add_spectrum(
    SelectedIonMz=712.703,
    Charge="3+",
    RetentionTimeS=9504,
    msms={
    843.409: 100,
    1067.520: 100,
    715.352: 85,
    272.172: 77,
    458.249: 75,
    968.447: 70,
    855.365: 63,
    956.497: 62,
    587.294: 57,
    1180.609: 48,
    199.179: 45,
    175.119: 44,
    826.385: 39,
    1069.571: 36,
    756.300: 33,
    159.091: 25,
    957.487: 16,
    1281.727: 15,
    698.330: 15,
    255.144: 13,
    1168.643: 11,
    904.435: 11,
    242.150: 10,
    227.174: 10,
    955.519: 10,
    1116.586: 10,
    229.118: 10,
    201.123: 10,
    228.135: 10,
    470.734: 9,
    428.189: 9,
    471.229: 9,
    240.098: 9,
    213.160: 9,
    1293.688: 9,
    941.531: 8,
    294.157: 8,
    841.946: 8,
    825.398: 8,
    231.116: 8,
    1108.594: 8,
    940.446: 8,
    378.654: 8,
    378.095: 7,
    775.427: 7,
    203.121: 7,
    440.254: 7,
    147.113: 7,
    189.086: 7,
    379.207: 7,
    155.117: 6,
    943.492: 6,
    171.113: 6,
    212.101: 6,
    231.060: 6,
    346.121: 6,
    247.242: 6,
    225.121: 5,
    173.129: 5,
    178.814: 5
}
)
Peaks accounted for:
y1 +R	175.12
y2 +P	272.17
y3 +W	458.25
y4 +E	587.29
y5 +Q	715.35
y6 +Q	843.41
y7 +L	956.50
y8 +L	1069.57
y9 +V	1168.64
y10 +I	1281.73
b2 +DD	231.06
b3 +M[Oxidation]	378.10
b7	756.30
b7++	378.65
b8 +V	855.37
b8++	428.19
b9 +I	968.45
b10 +V	1067.52
b11 +L	1180.61
b12 +L	1293.69
y2-NH3	255.14
y5-NH3	698.33
y6-H2O	825.40
y6-NH3	826.39
LG internal	171.11
LL-CO internal	199.18
VI internal	213.16
LL internal	227.17
LQ internal	242.15
GHV internal	294.16
ALGH internal	379.21
imm(W)	159.09
Call: DDM[Oxidation]ALGHVIVLLQQEWPR (99%)
Molecular formula: C95H150N26O28S
Intensity explained: 83%
Backbone bonds with an ion: 13 of 17
Protein: Integrator complex subunit 10 (Ints10, Q8K2A7)
Residues: 582-599
Protein's organism: Mus musculus
Measured neutral mass: 2135.087 Da

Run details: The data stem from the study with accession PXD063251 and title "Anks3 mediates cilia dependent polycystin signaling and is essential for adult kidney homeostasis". Source species: Mus musculus. Sample details: strain: Pkd1 flox/flox; Pax8rtTA; TetOCre; material: primary kidney cell culture; extract: anti-Anks3 immunoprecipitate, 75 kDa gel band. Protease for the digest: trypsin. Instrument of acquisition: Q Exactive Plus.